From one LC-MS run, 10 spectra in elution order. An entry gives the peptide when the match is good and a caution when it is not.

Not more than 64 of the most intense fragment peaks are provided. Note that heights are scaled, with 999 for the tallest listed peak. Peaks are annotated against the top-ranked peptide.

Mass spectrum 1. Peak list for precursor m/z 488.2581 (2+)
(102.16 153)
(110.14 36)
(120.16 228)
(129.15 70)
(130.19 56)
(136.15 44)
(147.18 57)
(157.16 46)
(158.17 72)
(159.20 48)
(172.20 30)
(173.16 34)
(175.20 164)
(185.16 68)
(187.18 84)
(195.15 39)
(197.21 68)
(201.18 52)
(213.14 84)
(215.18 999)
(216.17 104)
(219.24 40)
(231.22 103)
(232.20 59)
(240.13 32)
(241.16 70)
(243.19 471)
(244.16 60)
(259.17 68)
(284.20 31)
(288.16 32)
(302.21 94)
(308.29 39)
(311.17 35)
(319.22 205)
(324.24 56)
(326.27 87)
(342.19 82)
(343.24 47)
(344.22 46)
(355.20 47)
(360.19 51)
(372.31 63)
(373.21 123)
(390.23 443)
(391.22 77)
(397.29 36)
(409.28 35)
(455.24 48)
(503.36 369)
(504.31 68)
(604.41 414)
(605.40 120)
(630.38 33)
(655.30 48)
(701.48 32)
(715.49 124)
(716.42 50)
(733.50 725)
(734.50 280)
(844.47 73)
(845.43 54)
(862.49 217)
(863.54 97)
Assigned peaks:
| m/z | ion |
|---|---|
| 175.20 | y(1) +R |
| 232.20 | y(2) +G |
| 319.22 | y(3) +S |
| 390.23 | y(4) +A |
| 503.36 | y(5) +L |
| 604.41 | y(6) +T |
| 733.50 | y(7) +E |
| 862.49 | y(8) +E |
| 243.19 | b(2) +LE |
| 157.16 | y(1)-H2O |
| 158.17 | y(1)-NH3 |
| 302.21 | y(3)-NH3 |
| 373.21 | y(4)-NH3 |
| 715.49 | y(7)-H2O |
| 844.47 | y(8)-H2O |
| 455.24 | b(4)-H2O |
| 215.18 | a(2) |
| 391.22 | y(4) isotope |
| 504.31 | y(5) isotope |
| 605.40 | y(6) isotope |
| 734.50 | y(7) isotope |
| 863.54 | y(8) isotope |
Peptide: LEETLASGR
Posterior probability: 99%
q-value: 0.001

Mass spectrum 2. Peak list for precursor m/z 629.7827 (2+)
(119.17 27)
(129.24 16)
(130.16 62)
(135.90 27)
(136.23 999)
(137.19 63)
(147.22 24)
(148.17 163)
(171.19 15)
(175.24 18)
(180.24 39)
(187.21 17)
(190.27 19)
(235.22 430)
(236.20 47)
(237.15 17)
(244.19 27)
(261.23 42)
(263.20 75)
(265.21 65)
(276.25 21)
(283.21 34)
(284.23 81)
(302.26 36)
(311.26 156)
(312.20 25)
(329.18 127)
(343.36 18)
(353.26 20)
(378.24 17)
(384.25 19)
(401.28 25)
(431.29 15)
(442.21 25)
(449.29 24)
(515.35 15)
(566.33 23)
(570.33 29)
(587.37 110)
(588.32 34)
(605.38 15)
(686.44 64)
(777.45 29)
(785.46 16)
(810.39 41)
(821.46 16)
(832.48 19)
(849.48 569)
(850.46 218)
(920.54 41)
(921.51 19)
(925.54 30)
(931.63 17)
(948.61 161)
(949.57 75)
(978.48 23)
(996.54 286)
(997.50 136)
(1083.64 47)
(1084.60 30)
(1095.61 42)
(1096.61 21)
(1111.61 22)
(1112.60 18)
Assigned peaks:
| m/z | ion |
|---|---|
| 148.17 | y(1) +E |
| 311.26 | y(2) +Y |
| 810.39 | y(6) |
| 925.54 | y(7) +D |
| 996.54 | y(8) +A |
| 1095.61 | y(9) +V |
| 263.20 | b(2) +YV |
| 449.29 | b(4) +AD |
| 605.38 | b(5) +R |
| 849.48 | b(7) +ED |
| 948.61 | b(8) +V |
| 1111.61 | b(9) +Y |
| 130.16 | y(1)-H2O |
| 978.48 | y(8)-H2O |
| 431.29 | b(4)-H2O |
| 587.37 | b(5)-H2O |
| 235.22 | a(2) |
| 920.54 | a(8) |
| 1083.64 | a(9) |
| 850.46 | b(7) isotope |
| 949.57 | b(8) isotope |
| 997.50 | y(8) isotope |
| 1096.61 | y(9) isotope |
| 1112.60 | b(9) isotope |
Peptide: YVADREDVYE
Posterior probability: 99%
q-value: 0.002

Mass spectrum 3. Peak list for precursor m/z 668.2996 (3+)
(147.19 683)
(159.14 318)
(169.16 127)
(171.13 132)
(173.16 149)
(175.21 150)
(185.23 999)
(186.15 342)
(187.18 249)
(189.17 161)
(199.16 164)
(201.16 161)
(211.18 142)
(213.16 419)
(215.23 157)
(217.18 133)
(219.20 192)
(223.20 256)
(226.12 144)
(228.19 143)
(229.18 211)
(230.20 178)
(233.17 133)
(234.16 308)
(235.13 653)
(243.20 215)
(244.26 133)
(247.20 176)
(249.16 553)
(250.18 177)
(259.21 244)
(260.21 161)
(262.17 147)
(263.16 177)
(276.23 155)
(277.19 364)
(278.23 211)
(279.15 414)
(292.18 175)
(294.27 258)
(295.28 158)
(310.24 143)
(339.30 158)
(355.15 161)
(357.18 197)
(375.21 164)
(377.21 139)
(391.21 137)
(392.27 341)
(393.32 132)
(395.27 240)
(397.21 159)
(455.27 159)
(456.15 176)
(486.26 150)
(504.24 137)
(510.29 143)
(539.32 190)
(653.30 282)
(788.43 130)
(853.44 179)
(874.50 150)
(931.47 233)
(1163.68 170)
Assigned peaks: -
Peptide: not identified

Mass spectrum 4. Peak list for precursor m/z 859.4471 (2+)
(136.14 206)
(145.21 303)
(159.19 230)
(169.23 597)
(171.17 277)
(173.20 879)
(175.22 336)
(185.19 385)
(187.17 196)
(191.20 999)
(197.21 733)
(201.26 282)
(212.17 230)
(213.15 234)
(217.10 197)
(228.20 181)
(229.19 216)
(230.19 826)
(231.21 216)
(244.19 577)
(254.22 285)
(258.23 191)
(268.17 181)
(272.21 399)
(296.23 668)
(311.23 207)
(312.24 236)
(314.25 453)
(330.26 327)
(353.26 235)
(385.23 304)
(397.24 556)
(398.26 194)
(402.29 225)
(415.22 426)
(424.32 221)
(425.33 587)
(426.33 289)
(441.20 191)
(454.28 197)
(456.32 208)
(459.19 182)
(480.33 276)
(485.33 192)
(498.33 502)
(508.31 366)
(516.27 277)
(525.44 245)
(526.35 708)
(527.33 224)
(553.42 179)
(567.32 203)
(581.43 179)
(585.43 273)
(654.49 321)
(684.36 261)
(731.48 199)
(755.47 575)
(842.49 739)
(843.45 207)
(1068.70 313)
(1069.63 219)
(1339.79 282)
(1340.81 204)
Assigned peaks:
| m/z | ion |
|---|---|
| 191.20 | y(2) +TA |
| 230.19 | b(2) +TK |
| 426.33 | b(4) +PV |
| 525.44 | b(5) +V |
| 654.49 | b(6) +E |
| 755.47 | b(7) +T |
| 1068.70 | b(10) +PSE |
| 585.43 | b(11)++ +T |
| 244.19 | y(3)-H2O |
| 212.17 | b(2)-H2O |
| 213.15 | b(2)-NH3 |
| 508.31 | b(5)-NH3 |
| 1339.79 | b(13)-H2O |
| 1069.63 | b(10) isotope |
| 1340.81 | b(13)-H2O isotope |
Peptide: TKPVVETPSETTSVATA
Posterior probability: 98%
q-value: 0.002

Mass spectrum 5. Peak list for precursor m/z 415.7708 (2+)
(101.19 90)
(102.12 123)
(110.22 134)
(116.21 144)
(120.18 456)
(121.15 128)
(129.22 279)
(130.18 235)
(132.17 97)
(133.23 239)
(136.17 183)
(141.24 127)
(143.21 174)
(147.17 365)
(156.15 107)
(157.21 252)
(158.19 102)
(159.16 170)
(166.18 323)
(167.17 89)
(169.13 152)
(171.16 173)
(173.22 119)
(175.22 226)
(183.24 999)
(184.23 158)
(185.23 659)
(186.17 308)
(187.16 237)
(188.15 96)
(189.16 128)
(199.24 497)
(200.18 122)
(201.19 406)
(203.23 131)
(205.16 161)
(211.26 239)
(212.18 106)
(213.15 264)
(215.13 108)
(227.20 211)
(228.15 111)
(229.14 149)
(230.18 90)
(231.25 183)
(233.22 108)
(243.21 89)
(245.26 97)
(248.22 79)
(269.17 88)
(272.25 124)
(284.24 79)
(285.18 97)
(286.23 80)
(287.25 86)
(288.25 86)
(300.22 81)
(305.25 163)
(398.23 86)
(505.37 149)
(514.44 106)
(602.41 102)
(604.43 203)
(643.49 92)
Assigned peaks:
| m/z | ion |
|---|---|
| 147.17 | y(1) +K |
| 248.22 | y(2) +T |
| 305.25 | y(3) +G |
| 505.37 | y(5) +SL |
| 604.43 | y(6) +V |
| 227.20 | b(2) +II |
| 199.24 | a(2) |
Peptide: IIVSLGTK
Posterior probability: 85%
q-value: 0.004

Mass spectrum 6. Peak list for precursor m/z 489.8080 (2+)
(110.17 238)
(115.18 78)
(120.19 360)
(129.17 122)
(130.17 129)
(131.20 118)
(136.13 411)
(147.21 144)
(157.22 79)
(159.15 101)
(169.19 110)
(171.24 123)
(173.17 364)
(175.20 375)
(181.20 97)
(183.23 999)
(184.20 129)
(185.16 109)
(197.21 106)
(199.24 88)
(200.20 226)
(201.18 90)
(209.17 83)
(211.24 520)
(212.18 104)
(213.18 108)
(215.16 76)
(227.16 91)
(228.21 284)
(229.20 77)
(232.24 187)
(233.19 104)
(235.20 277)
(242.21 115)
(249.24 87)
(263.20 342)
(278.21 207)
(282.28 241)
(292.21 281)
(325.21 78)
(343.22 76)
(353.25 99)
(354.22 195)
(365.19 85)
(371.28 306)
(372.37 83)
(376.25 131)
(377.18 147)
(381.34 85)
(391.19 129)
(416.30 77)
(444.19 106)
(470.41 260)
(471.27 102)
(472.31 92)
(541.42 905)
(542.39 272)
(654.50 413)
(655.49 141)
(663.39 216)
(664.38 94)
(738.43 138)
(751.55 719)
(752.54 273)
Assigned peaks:
| m/z | ion |
|---|---|
| 175.20 | y(1) +R |
| 371.28 | y(3) +PV |
| 470.41 | y(4) +V |
| 541.42 | y(5) +A |
| 654.50 | y(6) +L |
| 751.55 | y(7) +P |
| 228.21 | b(2) +LN |
| 325.21 | b(3) +P |
| 157.22 | y(1)-H2O |
| 353.25 | y(3)-H2O |
| 211.24 | b(2)-NH3 |
| 200.20 | a(2) |
| 372.37 | y(3) isotope |
| 471.27 | y(4) isotope |
| 542.39 | y(5) isotope |
| 655.49 | y(6) isotope |
| 752.54 | y(7) isotope |
Peptide: LNPLAVPVR
Posterior probability: 95%
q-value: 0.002

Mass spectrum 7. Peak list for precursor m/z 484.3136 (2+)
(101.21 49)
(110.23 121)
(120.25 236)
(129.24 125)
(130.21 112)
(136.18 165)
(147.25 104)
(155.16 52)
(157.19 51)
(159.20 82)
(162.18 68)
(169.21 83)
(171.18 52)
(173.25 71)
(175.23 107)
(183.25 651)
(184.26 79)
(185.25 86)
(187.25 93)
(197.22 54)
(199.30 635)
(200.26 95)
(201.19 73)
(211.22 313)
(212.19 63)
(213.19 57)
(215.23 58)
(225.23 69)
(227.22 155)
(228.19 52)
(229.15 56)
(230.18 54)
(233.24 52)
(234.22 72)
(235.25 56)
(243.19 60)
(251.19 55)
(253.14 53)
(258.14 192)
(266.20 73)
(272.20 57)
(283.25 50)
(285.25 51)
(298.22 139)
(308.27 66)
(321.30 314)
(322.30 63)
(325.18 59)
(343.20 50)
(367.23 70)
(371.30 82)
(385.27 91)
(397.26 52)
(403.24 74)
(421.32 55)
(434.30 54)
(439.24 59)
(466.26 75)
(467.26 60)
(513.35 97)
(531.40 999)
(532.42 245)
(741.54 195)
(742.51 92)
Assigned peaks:
| m/z | ion |
|---|---|
| 147.25 | y(1) +K |
| 234.22 | y(2) +S |
| 321.30 | y(3) +S |
| 434.30 | y(4) +I |
| 531.40 | y(5) +P |
| 266.20 | y(5)++ |
| 741.54 | y(7) +PI |
| 371.30 | y(7)++ |
| 227.22 | b(2) +II |
| 129.24 | y(1)-H2O |
| 513.35 | y(5)-H2O |
| 199.30 | a(2) |
| 532.42 | y(5) isotope |
| 742.51 | y(7) isotope |
Peptide: IIPIPISSK
Posterior probability: 98%
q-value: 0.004

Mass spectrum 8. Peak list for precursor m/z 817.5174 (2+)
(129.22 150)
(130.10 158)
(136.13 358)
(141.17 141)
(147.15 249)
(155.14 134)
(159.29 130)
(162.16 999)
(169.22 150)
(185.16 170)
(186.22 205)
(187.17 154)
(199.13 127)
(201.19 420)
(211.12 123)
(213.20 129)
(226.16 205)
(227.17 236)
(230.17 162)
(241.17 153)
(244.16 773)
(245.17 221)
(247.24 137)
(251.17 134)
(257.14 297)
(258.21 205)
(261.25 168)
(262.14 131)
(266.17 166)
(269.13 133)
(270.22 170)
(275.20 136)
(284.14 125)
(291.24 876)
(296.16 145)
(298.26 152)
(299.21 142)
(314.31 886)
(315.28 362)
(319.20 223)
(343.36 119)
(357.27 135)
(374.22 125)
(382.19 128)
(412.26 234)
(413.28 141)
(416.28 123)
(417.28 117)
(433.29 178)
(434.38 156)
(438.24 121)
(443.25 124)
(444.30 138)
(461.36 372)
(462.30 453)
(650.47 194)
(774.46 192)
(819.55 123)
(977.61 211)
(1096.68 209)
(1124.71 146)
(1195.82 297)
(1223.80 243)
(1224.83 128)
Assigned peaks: -
Peptide: none found

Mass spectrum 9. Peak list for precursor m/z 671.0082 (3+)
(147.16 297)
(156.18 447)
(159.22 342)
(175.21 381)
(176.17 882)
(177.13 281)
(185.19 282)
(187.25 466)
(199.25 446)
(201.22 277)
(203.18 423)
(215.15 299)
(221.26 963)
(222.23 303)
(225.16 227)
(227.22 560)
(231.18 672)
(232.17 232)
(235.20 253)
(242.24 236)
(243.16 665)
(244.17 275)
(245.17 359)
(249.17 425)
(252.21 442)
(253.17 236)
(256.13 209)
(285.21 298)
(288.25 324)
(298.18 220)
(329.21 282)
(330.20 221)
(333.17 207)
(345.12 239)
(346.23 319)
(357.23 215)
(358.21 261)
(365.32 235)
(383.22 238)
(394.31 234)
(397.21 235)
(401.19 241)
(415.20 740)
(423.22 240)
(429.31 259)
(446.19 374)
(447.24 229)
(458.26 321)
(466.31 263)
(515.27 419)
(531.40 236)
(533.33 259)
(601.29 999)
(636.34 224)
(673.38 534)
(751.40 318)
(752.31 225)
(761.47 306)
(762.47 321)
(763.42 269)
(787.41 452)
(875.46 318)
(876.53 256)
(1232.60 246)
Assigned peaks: -
Peptide: no reliable match

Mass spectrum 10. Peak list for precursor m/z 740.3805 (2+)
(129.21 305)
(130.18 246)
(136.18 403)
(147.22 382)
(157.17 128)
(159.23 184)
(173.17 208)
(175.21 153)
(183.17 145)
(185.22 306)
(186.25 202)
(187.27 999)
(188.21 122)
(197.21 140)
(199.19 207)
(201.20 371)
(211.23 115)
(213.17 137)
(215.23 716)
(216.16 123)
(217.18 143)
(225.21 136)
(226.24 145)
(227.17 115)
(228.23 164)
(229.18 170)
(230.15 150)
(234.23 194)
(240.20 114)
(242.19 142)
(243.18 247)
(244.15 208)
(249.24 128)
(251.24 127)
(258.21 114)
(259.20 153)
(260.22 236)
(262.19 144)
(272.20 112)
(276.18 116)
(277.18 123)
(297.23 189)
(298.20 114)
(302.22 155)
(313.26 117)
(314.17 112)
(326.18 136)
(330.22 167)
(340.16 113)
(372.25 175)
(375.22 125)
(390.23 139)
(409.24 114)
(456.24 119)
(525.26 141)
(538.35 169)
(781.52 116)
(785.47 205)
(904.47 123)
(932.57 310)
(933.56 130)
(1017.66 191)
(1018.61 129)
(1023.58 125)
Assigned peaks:
| m/z | ion |
|---|---|
| 147.22 | y(1) +K |
| 260.22 | y(2) +L |
| 375.22 | y(3) +D |
| 538.35 | y(4) +Y |
| 781.52 | y(6) +NE |
| 1023.58 | y(8) +EI |
| 215.23 | b(2) +TL |
| 129.21 | y(1)-H2O |
| 242.19 | y(2)-H2O |
| 197.21 | b(2)-H2O |
| 187.27 | a(2) |
| 136.18 | imm(Y) |
Peptide: TLIEEINEYDLK
Posterior probability: 85%
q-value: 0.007

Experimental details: Sample species: Apis mellifera. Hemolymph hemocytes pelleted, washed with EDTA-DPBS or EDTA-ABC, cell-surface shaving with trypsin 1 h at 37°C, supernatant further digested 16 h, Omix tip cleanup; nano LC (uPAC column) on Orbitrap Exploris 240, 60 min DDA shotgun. Recorded for this sample: material: hemocytes; extract: cell-surface tryptic shaving peptides. Enzymatic digestion was performed using trypsin. The spectra come from Orbitrap Exploris 240, and fragmentation was by HCD. Fragment masses are of low resolution, good to about 0.5 m/z.